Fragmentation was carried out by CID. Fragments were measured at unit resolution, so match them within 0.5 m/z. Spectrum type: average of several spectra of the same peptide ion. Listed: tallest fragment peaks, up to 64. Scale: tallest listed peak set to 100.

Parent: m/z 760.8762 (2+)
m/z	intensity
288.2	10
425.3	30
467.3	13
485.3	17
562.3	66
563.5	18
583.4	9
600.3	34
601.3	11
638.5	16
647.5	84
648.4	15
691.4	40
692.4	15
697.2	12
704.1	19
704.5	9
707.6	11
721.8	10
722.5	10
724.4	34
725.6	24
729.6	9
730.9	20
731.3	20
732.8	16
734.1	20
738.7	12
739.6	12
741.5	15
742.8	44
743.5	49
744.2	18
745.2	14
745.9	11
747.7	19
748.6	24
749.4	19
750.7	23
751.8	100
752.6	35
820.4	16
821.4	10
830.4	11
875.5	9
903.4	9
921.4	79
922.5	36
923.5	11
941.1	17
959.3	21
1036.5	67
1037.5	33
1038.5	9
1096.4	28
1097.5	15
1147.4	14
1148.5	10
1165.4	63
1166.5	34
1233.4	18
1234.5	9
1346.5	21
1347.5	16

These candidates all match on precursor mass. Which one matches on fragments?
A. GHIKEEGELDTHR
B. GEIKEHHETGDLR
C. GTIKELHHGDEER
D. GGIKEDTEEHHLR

D, sequence GGIKEDTEEHHLR.

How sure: 99%
Assignments:
- p-18^2+, 751.8
- y10^2+, 647.5
- y7, 921.4
- y8, 1036.5
- y4, 562.3
- y9, 1165.4
- y5, 691.4
- y7 isotope, 922.5
- y9 isotope, 1166.5
- b6, 600.3
- y8 isotope, 1037.5
- y3, 425.3
- b10, 1096.4
- b9, 959.3
- b12, 1346.5
- y11^2+, 704.1
- b11, 1233.4
- b5, 485.3
- y6, 820.4
- b12 isotope, 1347.5
- b10 isotope, 1097.5
- y5 isotope, 692.4
- y9-18, 1147.4
- b5-18, 467.3
- b8, 830.4
- b6 isotope, 601.3
- y2, 288.2
- y9-18 isotope, 1148.5
- y6 isotope, 821.4
- y9^2+ or b6-17, 583.4
- b11 isotope, 1234.5
- y7-18, 903.4